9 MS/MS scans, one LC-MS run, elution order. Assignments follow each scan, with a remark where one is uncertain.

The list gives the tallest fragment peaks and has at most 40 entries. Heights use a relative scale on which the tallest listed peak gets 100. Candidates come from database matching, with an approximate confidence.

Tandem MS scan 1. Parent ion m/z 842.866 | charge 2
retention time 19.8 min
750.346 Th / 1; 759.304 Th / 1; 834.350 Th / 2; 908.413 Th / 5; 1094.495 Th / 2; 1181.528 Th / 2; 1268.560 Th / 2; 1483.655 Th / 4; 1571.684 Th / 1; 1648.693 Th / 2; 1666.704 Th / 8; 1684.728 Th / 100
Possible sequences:
1. NSSQSSWGTNDDMKK, probability 90%
Peak assignments: 1684.728 is precursor, 908.413 is y8, 1483.655 is y13, 1268.560 is y11, 1094.495 is y9, 1181.528 is y10, 759.304 is b7-H2O, 750.346 is y6

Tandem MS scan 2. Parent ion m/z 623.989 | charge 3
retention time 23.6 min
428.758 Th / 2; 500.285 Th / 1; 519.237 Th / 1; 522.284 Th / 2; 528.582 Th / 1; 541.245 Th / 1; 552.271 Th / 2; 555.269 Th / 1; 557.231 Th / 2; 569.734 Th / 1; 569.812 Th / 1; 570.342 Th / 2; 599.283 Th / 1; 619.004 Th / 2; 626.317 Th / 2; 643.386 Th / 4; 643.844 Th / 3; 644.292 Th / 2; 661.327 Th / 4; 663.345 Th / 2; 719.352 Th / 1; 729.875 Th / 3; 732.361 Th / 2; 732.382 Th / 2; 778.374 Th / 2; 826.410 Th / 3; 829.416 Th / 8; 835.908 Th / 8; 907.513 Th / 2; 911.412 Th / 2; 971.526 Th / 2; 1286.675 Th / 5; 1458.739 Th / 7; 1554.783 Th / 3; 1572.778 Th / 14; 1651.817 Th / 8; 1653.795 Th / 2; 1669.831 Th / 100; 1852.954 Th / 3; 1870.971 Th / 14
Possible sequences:
1. TVPNGDERDKDVANAIR, probability 90%
Peak assignments: 1669.831 is y15, 1572.778 is y14, 1651.817 is y15-H2O, 1458.739 is y13, 1286.675 is y11, 643.386 is y6, 826.410 is y15-H2O++, 643.844 is y11++, 1554.783 is y14-H2O, 729.875 is y13++, 778.374 is y14-NH3++

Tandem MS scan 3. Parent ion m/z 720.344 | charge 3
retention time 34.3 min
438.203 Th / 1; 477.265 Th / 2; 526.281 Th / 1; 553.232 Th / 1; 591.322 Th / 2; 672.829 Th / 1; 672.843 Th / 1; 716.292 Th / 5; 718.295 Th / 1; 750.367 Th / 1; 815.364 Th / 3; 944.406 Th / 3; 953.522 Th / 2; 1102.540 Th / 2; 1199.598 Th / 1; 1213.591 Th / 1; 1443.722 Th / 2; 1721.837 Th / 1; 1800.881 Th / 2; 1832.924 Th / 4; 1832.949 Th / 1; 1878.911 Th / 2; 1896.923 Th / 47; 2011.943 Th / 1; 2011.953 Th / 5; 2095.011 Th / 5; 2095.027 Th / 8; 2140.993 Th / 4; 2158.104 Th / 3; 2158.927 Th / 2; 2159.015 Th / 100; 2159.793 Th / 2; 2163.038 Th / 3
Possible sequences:
1. FDPNWKKADIEVYDM[Oxidation]SGK, probability 99%
Peak assignments: 2159.015 is precursor, 1896.923 is y16, 716.292 is y6, 1832.924 is y16-CH4SO, 815.364 is y7, 944.406 is y8, 1102.540 is b9, 1443.722 is b12, 1878.911 is y16-H2O, 1721.837 is b14, 553.232 is y5, 526.281 is internal PNWK, 750.367 is y13++, 2011.943 is y17, 672.829 is b11++, 438.203 is y4

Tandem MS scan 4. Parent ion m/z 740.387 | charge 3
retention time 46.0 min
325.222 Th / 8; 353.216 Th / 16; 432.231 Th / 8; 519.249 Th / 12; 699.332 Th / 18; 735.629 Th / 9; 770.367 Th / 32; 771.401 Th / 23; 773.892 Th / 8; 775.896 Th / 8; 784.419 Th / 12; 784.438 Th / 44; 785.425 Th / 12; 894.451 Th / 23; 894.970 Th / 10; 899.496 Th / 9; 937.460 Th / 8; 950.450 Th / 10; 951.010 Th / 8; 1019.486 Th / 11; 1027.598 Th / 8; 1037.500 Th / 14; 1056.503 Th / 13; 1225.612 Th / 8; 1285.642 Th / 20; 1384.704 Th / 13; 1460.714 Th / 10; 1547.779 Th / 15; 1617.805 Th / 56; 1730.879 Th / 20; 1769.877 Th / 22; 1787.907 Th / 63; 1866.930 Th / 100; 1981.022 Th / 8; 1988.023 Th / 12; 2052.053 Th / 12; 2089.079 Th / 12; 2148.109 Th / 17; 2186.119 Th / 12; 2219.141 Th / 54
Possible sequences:
1. APAIPYDYTSQIKPELPGMK, probability 90%
Peak assignments: 1866.930 is y16, 1787.907 is b16, 2219.141 is precursor, 771.401 is y7, 894.451 is b16++, 1769.877 is y15, 2148.109 is y19, 353.216 is b4, 899.496 is y8, 325.222 is a4, 432.231 is y4

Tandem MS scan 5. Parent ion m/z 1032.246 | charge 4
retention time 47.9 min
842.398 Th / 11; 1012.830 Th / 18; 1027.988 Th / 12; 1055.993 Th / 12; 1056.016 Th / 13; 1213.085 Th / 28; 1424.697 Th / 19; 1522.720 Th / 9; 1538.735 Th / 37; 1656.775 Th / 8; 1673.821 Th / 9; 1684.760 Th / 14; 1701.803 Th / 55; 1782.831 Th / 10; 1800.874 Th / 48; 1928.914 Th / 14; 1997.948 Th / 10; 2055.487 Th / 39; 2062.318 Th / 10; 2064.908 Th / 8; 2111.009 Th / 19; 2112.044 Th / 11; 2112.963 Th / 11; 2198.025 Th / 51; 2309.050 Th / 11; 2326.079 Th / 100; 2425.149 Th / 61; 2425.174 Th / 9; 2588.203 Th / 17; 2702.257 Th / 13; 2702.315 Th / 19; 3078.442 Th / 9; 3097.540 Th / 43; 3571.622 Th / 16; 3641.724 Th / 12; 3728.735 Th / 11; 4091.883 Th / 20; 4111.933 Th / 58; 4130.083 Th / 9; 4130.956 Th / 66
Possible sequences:
1. EGVIRPVGMEQNNNYVQSGTGYYSYYFPTHDIGITR, probability 60%
Peak assignments: 2326.079 is y20, 2425.149 is y21, 1701.803 is b15, 2198.025 is y19, 1800.874 is b16, 1538.735 is b14, 1213.085 is y21++, 2111.009 is y18, 1424.697 is b13, 2588.203 is y22, 3571.622 is y31, 1928.914 is b17, 1684.760 is b15-NH3, 2702.257 is y23, 1055.993 is y18++, 1027.988 is precursor-NH3++++, 842.398 is b15-H2O++, 2309.050 is y20-NH3, 1997.948 is b18-H2O

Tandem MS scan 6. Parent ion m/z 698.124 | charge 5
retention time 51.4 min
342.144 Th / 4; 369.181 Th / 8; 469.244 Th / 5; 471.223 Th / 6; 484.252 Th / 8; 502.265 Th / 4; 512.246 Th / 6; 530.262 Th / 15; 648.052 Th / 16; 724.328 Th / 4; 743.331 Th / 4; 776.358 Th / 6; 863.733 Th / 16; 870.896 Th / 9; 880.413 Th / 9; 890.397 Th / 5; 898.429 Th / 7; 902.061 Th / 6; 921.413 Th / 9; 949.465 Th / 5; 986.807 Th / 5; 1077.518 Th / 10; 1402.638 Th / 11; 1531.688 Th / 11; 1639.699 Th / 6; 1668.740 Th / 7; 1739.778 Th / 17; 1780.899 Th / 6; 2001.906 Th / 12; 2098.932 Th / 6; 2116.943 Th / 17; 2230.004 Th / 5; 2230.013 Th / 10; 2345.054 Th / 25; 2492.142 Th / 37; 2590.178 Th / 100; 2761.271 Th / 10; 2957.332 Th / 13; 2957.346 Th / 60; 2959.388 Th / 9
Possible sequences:
1. GVTGSGAPVGDPFDIDYVAHEMGHQFGANHTFR, probability 90%
Peak assignments: 2957.346 is y26, 2492.142 is y21, 2345.054 is y20, 1739.778 is y15, 2116.943 is y18, 863.733 is y22+++, 530.262 is b7, 2001.906 is y17, 1531.688 is y13, 1402.638 is y12, 2230.013 is y19, 2761.271 is y24, 1077.518 is y9, 880.413 is b11-H2O, 898.429 is b11, 1668.740 is y14, 2098.932 is y18-H2O, 902.061 is y23+++, 512.246 is b7-H2O, 949.465 is y8, 502.265 is a7

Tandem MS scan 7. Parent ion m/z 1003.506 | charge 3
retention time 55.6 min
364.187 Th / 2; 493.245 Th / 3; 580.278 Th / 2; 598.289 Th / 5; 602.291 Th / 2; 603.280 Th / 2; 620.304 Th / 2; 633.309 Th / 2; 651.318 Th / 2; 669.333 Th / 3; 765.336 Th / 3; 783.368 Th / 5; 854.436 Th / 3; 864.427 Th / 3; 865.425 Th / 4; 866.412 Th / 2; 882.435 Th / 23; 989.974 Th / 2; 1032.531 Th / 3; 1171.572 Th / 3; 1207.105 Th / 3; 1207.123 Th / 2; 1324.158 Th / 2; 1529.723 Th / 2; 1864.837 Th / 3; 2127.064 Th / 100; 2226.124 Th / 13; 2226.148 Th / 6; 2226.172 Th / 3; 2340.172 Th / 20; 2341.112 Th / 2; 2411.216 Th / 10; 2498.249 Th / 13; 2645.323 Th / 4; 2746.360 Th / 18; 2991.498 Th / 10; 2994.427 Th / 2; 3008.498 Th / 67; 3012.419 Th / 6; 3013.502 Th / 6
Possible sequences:
1. YVTFSANVPTGDVDYLM[Oxidation]VRPMGTFAIK, probability 55%
2. YVTFSANVPTGDVDYLMVRPM[Oxidation]GTFAIK, probability 30%
Peak assignments for the first candidate: 2127.064 is y19, 3008.498 is precursor, 882.435 is b8, 2340.172 is y21, 2746.360 is y25, 2226.124 is y20, 2498.249 is y23, 2411.216 is y22, 783.368 is b7, 598.289 is b5, 2645.323 is y24, 854.436 is a8, 493.245 is b4-H2O, 864.427 is b8-H2O, 651.318 is b6-H2O, 364.187 is b3, 580.278 is b5-H2O

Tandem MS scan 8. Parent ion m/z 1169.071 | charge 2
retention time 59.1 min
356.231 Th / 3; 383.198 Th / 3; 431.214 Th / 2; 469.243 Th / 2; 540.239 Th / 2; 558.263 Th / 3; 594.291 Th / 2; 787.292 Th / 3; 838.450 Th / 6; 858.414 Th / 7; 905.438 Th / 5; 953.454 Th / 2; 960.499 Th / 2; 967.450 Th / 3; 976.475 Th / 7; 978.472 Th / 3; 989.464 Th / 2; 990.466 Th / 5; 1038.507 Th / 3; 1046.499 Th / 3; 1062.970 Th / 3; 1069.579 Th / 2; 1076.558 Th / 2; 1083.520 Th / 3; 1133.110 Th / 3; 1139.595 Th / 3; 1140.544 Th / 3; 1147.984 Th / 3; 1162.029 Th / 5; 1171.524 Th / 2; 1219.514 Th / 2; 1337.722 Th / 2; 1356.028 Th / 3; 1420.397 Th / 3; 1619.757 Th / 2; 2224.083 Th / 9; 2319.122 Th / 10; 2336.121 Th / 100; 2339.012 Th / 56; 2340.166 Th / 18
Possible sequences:
1. LSNQNLQDFTTVASGGATLDER, probability 60%
Peak assignments: 2224.083 is y21, 976.475 is y10, 905.438 is y9, 540.239 is b5-NH3

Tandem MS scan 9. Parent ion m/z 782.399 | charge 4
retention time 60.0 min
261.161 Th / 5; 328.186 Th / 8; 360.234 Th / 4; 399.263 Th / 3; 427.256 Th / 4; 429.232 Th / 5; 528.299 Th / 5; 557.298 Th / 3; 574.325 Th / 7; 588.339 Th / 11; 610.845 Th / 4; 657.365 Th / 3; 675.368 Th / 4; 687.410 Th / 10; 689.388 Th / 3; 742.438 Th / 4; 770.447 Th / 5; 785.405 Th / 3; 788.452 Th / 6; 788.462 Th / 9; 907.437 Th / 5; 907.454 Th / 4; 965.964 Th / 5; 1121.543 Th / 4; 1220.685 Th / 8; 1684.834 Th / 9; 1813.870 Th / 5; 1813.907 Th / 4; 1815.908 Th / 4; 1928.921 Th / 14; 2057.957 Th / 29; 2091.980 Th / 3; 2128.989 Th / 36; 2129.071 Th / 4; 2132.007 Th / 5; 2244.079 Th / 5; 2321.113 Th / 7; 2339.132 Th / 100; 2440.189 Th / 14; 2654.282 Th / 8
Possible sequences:
1. LFVIDVTPLAEDEDYADIKDELAEFKK, probability 99%
Peak assignments: 2339.132 is y20, 2128.989 is y18, 2057.957 is y17, 2440.189 is y21, 1928.921 is y16, 588.339 is b5, 687.410 is b6, 1684.834 is y14, 1220.685 is y10, 328.186 is internal VID, 2654.282 is y23, 2321.113 is y20-H2O, 788.452 is b7, 1813.870 is y15, 261.161 is b2, 770.447 is b7-H2O, 429.232 is internal IDVT, 360.234 is b3, 427.256 is internal VIDV, 907.454 is y15++, 610.845 is y10++, 1121.543 is y19++, 785.405 is y13++

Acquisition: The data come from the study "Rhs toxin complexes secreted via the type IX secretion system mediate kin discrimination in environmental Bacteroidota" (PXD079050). Taxonomy: Chryseobacterium nematophagum. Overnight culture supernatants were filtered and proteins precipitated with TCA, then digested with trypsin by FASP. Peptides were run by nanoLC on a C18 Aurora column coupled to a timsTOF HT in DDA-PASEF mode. Digestion: trypsin. Source instrument: timsTOF HT.